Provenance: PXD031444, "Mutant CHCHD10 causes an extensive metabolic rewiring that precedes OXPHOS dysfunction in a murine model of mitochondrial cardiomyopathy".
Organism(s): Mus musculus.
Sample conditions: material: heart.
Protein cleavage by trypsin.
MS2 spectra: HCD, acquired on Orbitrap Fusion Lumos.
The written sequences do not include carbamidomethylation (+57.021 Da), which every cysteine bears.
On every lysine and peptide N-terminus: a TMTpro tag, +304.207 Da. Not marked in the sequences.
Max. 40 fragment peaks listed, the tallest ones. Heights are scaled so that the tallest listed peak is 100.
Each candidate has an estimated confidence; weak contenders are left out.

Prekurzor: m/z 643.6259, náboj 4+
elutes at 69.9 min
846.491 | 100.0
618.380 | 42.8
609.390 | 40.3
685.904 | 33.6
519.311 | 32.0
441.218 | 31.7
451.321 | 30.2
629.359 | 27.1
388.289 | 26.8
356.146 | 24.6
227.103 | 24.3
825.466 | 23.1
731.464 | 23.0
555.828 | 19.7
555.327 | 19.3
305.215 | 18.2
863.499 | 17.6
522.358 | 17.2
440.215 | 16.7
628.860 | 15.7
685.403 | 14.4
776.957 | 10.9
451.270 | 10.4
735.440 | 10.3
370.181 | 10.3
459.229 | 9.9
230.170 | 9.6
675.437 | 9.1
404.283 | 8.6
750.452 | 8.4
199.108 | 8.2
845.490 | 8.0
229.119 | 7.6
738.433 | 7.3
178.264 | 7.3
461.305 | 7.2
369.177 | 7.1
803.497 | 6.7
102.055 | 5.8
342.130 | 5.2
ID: VDVLDPEELKSESAK, 99%
Share of listed intensity explained: 60%
Backbone bonds with an ion: 11 of 14
From protein: Protein PBDC1 (Pbdc1, Q9D0B6)
Species: Mus musculus
Measured neutral mass: 2570.474 Da
Explained peaks:
imm E	102.06
internal-PE-CO	199.11
internal-PE	227.10
internal-LD	229.12
tag ion	305.22
internal-DPE	342.13
internal-PEE	356.15
b1	404.28
y1	451.32
b2	519.31
y2	522.36
y3	609.39
b3	618.38
internal-ELK	675.44
b4	731.46
y4	738.43
y8++	750.45
y5	825.47
b5	846.49
y10++	863.50